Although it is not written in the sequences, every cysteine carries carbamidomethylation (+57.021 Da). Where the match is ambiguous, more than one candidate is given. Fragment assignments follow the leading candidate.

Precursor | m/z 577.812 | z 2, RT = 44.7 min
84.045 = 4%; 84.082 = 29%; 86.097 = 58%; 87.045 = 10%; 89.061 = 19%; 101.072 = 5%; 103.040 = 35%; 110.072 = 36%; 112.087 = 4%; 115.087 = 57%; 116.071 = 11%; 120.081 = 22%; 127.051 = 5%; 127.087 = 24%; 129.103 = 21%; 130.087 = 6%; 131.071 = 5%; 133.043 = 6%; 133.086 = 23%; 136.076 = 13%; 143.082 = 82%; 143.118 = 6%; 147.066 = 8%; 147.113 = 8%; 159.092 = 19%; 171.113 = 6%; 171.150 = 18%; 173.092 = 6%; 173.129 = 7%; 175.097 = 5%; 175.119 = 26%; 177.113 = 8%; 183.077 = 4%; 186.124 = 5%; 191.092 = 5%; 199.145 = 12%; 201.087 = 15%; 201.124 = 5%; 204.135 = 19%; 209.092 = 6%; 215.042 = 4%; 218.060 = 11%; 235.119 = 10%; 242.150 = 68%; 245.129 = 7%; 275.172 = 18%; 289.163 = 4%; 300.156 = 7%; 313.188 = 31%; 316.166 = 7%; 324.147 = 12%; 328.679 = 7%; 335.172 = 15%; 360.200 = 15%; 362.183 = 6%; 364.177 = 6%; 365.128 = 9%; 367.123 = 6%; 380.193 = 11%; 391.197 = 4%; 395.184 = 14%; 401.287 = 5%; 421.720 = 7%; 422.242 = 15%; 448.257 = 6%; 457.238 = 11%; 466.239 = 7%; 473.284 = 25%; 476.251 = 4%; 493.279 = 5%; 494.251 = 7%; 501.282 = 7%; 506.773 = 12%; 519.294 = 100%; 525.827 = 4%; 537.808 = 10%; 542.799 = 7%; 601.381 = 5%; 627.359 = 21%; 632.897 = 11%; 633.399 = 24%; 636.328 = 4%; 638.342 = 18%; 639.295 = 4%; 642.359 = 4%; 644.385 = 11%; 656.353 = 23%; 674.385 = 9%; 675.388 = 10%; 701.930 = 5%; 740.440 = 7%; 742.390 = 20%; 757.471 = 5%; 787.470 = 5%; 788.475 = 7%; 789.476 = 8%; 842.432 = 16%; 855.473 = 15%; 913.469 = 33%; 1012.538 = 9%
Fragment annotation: 519.29 y5, 143.08 b1, 242.15 b2, 115.09 a1, 110.07 Imm-H, 913.47 y8, 313.19 b3, 84.08 Imm-K-NH3, 656.35 y6, 120.08 Imm-F, 129.10 y1-H2O, 159.09 Imm-W, 204.14 y2, 275.17 y3, 842.43 y7, 422.24 y4, 395.18 internal AWH, 506.77 y9++, 324.15 internal WH, 457.24 y8++, 235.12 internal HP, 1012.54 y9, 147.11 y1, 421.72 y7++, 328.68 y6++, 494.25 internal VAWH, 245.13 internal PF, 316.17 internal PFA, 143.12 internal VA-CO, 130.09 y1-NH3, 171.11 internal VA, 186.12 y2-H2O, 476.25 b8++, 636.33 b5
Sequence: (+43.01)-VVAWHPFAGK, 90%
Molecular formula: C56H79N15O12 | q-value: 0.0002

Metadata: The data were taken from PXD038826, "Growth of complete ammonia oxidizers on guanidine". Organism: Candidatus Nitrospira inopinata. Cells lysed in urea/thiourea, reduced with DTT, alkylated with iodoacetamide, trypsin digested, desalted on C18 ZipTips; nanoLC-MS on Q Exactive HF, Orbitrap MS 350-1550 m/z at 120,000 resolution. The protease here was trypsin. Instrument: Q Exactive HF, HCD.